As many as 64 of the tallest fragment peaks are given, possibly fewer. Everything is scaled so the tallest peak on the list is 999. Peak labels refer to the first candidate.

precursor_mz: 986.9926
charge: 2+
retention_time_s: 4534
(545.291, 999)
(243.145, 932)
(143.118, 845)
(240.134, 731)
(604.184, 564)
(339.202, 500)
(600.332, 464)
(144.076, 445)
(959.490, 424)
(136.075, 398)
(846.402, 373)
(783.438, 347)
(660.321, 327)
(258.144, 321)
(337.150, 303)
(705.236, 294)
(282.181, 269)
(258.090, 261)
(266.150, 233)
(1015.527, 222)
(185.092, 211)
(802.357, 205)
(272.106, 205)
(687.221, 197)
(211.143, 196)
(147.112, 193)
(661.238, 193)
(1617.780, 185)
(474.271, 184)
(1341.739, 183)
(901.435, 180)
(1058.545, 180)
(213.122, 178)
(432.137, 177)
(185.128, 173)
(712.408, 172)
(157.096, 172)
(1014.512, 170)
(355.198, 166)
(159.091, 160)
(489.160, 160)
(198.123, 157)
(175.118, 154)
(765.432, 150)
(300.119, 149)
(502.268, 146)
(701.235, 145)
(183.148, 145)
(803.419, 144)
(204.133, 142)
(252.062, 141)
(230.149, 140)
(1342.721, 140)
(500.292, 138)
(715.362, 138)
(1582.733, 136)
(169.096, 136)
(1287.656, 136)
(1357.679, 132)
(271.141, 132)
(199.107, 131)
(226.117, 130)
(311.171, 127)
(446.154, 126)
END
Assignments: 147.112 is y1 +K | 545.291 is y5 | 660.321 is y6 +D | 846.402 is y7 +W | 959.490 is y8 +I | 1058.545 is y9 +V | 1357.679 is y12 +ADL | 258.144 is b2 +[+57.0215]-IS | 802.357 is b8 | 1014.512 is b10 +LV | 240.134 is b2-H2O | 339.202 is b3-H2O | 143.118 is a1 | 230.149 is a2 | 300.119 is int PDS | 159.091 is Imm-W
Potential peptides:
1) [+57.0215]-ISVGSDADLVIWDPDSVK | medium
Observed mass: 1971.971 Da

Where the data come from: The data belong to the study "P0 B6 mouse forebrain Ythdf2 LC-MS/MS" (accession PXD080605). The biological material was derived from Mus musculus. The sample was digested using trypsin. Tandem mass spectra were obtained on Q Exactive Plus by means of HCD fragmentation.